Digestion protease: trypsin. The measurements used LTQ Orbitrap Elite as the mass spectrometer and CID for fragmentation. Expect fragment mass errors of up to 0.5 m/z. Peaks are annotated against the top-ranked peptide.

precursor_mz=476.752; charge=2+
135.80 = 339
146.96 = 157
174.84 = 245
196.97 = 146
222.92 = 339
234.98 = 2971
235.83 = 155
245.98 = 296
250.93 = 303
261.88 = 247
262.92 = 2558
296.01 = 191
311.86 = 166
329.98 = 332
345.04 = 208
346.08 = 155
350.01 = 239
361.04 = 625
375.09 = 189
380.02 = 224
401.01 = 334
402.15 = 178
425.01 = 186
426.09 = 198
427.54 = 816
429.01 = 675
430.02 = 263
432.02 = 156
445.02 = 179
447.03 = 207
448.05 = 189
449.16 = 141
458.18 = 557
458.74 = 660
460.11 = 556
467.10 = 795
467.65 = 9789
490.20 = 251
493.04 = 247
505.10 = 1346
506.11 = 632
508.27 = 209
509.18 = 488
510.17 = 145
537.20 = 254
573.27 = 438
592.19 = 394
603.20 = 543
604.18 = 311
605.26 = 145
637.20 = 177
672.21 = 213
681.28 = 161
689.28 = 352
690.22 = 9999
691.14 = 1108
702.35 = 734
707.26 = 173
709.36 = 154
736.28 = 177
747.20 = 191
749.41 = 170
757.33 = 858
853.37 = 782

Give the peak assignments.
490.20 [y4], 603.20 [y5], 690.22 [y6], 853.37 [y7], 427.54 [y7 2+], 262.92 [b2], 350.01 [b3], 672.21 [y6-H2O], 689.28 [b6-H2O], 234.98 [a2], 467.65 [p-H2O 2+], 691.14 [y6 isotope]

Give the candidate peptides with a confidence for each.
1) VYSLDEVK (prob. 99%)

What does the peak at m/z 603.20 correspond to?
The signal at m/z 603.20 corresponds to y5, namely the last 5 residues (LDEVK), charge 1+.

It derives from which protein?
OmpA-like domain-containing protein (A4U53_07845, A0A179BAD5, Rhizobium leguminosarum), residues 610 to 617; the same sequence is also encoded elsewhere (other genes: 22).

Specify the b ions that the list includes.
b2 and b3.

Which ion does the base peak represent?
The peak at m/z 690.22 belongs to y6, i.e. the last 6 residues (SLDEVK), charge 1+.